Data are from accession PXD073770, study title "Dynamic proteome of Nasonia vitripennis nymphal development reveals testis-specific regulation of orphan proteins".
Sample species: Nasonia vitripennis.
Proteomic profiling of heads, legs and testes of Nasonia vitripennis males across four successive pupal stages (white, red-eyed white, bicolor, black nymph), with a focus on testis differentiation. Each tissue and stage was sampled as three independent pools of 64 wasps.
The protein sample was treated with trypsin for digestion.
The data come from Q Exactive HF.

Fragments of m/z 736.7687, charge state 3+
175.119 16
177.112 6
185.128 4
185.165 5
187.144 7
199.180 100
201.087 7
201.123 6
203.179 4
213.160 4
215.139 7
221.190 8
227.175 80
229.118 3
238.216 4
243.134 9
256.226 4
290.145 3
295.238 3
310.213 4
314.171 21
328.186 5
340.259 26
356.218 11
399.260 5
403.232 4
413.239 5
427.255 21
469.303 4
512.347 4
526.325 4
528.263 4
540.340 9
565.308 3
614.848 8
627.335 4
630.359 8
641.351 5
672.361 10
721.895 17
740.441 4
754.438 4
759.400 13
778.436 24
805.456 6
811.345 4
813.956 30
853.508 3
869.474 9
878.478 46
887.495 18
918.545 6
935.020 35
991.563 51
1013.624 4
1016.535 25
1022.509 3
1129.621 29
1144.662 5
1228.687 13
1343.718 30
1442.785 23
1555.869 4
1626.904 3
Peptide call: LILLEAIVDVIEKENLLDR (99%)
PTMs: none
Molecular formula: C100H174N24O31
Theoretical neutral mass: 2207.2777 Da
Precursor mass error: +3.0 ppm
Matched intensity: 86%
Cleavages seen: 16 of 18
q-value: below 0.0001
From protein: (S)-3-amino-2-methylpropionate transaminase (A0A7M7LMN5)
Protein positions: 381-399
Organism: Nasonia vitripennis
Order not shown by the fragments: N15-L16
Peak labels: 175.119 y1; 185.128 int(AI); 185.165 int(IV-CO); 199.180 a2; 201.087 int(EA); 201.123 int(LD-CO); 213.160 int(IV); 215.139 int(LE-CO); 227.175 b2; 229.118 int(LD); 243.134 int(LE); 290.145 y2; 314.171 int(LEA); 328.186 int(IVD); 340.259 b3; 356.218 int(LLE); 403.232 y3; 413.239 int(EAIV); 427.255 int(LLEA); 469.303 int(ILLE); 565.308 y9++; 614.848 y10++; 630.359 y5; 672.361 y11++; 721.895 y12++; 759.400 y6; 778.436 y13++; 813.956 y14++; 878.478 y15++; 887.495 y7; 935.020 y16++; 991.563 y17++; 1016.535 y8; 1129.621 y9; 1228.687 y10; 1343.718 y11; 1442.785 y12; 1555.869 y13; 1626.904 y14